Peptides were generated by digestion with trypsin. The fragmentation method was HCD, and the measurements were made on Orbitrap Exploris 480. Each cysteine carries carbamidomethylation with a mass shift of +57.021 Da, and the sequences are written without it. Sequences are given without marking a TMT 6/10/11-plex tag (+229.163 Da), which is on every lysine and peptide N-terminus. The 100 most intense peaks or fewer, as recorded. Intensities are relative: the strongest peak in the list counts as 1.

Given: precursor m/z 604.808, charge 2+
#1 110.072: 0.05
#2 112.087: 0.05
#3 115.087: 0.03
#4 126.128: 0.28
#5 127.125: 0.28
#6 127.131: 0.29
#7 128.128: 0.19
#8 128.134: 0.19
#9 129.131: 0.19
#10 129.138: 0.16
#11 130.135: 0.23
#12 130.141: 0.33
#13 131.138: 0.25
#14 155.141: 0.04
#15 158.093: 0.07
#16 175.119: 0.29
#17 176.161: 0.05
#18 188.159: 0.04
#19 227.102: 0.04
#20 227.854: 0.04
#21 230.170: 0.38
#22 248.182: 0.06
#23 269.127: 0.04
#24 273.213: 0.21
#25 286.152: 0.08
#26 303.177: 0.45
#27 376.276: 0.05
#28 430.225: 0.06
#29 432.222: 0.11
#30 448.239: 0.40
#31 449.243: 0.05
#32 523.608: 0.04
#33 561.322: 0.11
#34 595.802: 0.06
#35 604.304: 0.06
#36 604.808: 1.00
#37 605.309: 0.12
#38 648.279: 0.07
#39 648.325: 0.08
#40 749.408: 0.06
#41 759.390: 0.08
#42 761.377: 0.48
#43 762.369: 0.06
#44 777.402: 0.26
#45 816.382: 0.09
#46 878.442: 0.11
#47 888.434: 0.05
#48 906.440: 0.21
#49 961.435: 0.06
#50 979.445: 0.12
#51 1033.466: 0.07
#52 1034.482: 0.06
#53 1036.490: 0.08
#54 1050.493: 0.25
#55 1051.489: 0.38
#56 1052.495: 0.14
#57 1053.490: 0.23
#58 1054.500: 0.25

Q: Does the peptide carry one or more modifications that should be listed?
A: Yes. Modification(s): dioxidation on W1.

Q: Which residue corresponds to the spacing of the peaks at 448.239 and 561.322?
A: It works out to 113.083, which fits leucine or isoleucine (L/I) (residue mass 113.084).

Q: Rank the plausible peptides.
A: W[+31.9898]LSEEQR
P(correct): 0.90

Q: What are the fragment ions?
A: 112.087 imm R-NH3 | 126.128 tag reporter | 127.125 tag reporter | 127.131 tag reporter | 128.128 tag reporter | 128.134 tag reporter | 129.131 tag reporter | 129.138 tag reporter | 130.135 tag reporter | 130.141 tag reporter | 131.138 tag reporter | 158.093 y1-NH3 | 175.119 y1 | 230.170 intact tag | 286.152 y2-NH3 | 303.177 y2 | 432.222 y3 | 448.239 b1 | 449.243 b1 M+1 | 561.322 b2 | 595.802 parent-H2O++ | 604.808 parent++ | 605.309 parent++ M+1 | 759.390 b4-H2O | 761.377 y6 | 777.402 b4 | 878.442 a5 | 888.434 b5-H2O | 906.440 b5

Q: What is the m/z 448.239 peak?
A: The peak at m/z 448.239 belongs to b1, i.e. the first residue (W), charge 1+.